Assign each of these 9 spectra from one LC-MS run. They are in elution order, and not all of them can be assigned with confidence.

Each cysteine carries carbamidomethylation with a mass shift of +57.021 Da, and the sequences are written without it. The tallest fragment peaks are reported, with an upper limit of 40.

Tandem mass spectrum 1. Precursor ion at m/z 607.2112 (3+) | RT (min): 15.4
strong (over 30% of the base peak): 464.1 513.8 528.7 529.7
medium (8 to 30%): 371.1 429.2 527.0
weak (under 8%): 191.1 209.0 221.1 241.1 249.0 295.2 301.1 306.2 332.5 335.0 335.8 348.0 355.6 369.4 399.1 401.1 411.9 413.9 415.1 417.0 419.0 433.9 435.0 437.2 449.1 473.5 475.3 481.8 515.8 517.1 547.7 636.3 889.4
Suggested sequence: not identified

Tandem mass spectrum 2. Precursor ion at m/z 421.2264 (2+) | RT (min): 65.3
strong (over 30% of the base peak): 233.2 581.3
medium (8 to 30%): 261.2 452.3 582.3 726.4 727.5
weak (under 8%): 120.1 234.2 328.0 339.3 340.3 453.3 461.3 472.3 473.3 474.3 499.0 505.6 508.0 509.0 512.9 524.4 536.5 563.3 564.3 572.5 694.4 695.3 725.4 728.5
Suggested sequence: no reliable match

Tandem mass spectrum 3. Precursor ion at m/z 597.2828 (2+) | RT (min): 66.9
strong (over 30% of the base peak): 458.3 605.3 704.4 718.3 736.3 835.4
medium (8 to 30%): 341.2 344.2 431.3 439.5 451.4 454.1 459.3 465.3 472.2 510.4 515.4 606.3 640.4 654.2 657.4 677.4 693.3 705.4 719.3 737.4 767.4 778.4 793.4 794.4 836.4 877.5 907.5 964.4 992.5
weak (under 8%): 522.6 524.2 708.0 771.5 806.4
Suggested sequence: unknown

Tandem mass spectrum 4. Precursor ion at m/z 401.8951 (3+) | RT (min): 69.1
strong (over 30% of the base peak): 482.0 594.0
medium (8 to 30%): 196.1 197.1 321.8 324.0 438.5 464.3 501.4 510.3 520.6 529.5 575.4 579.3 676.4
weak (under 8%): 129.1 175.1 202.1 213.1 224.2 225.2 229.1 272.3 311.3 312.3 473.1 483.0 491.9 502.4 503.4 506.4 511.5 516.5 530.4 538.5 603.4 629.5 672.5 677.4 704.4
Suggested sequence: QLSAKPDLFGK - 98%
Formula: C55H90N14O16
Protein: AgmX/PglI C-terminal domain-containing protein (B9G79_11440, A0A1Z3N9K6)
Taxon: Bdellovibrio bacteriovorus
Ion assignments: y9++ (482.0), b10++ or y10-H2O++ (529.5), y6 (676.4), y8++ (438.5), y4 (464.3), b5-H2O (510.3), y5 (579.3), y9+++ (321.8), b10-H2O++ (520.6), y1-H2O (129.1), b2-H2O (224.2), b3-H2O (311.3), y6 M+1 (677.4), y10++ (538.5)

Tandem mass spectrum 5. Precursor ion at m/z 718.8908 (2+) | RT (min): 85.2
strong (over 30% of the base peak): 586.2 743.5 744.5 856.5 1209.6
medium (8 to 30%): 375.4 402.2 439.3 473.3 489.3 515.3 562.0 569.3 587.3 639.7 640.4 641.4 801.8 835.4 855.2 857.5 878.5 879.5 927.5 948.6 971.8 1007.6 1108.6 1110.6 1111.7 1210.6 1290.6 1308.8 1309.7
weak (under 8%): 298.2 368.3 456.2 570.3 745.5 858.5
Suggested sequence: KVTTEFEINLDK - 90%
Formula: C64H105N15O22
Protein: Transcriptional regulator, MarR family (Bd0646, Q6MQ39)
Taxon: Bdellovibrio bacteriovorus
Ion assignments: y10 (1209.6), y10 M+1 (1210.6), y11 (1308.8), y7 (878.5), y3 (375.4), y9 (1108.6), b11 (1290.6), b7 (835.4), y11 M+1 (1309.7), y8 (1007.6), b8 (948.6), y7 M+1 (879.5), y4 (489.3), a4 (402.2)

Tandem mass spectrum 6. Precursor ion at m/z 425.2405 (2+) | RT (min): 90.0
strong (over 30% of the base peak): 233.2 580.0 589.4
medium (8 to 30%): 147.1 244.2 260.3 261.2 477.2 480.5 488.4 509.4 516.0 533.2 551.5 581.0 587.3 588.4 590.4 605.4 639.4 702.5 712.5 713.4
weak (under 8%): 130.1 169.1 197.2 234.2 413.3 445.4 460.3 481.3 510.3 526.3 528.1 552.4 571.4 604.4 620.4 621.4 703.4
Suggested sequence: M(ox)ITDLLK - 95%
Formula: C37H68N8O12S
Protein: histidine kinase (B9G79_10630, A0A1Z3N946)
Taxon: Bdellovibrio bacteriovorus
Ion assignments: y5 (589.4), a2 (233.2), b2 (261.2), y1 (147.1), y2 (260.3), y4 (488.4), y6 (702.5), b4 (477.2), b6 (703.4), y5-H2O (571.4), y1-NH3 (130.1)

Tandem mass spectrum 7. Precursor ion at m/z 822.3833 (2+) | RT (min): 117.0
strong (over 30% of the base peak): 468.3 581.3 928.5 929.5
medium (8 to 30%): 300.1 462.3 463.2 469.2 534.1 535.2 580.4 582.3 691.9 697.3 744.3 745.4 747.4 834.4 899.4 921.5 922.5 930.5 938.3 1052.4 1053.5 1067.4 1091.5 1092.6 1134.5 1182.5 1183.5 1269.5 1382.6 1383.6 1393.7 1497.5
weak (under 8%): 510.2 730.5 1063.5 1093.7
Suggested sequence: unidentified

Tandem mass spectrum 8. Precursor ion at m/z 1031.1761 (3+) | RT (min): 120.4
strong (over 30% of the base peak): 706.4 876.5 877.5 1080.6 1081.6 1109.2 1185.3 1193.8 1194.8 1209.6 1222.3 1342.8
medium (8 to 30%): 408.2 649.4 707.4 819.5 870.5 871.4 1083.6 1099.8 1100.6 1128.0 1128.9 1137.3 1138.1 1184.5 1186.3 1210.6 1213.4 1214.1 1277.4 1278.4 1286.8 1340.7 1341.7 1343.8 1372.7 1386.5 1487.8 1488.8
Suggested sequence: not identified

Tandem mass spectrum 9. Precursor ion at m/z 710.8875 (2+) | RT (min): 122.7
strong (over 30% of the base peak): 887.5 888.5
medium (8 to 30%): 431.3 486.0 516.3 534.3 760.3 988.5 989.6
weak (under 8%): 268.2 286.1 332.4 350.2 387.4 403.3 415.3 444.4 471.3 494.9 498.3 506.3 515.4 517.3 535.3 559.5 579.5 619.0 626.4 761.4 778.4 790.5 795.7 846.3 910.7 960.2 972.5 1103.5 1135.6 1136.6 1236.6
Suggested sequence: unknown

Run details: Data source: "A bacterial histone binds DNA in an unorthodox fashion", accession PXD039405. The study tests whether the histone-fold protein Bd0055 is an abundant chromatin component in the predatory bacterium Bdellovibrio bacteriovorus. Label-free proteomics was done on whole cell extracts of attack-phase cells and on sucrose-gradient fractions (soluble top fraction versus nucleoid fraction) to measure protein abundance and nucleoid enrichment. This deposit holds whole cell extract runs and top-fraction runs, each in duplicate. Recorded for this sample: organism: Bdellovibrio bacteriovorus; material: cells; extract: sucrose gradient top fraction (soluble cytosolic proteins); method: LTQ Orbitrap Velos, CID, 120 min stepped gradient. Digest: trypsin. Which fragmentation method? CID. Expect fragment mass errors of up to 0.5 m/z.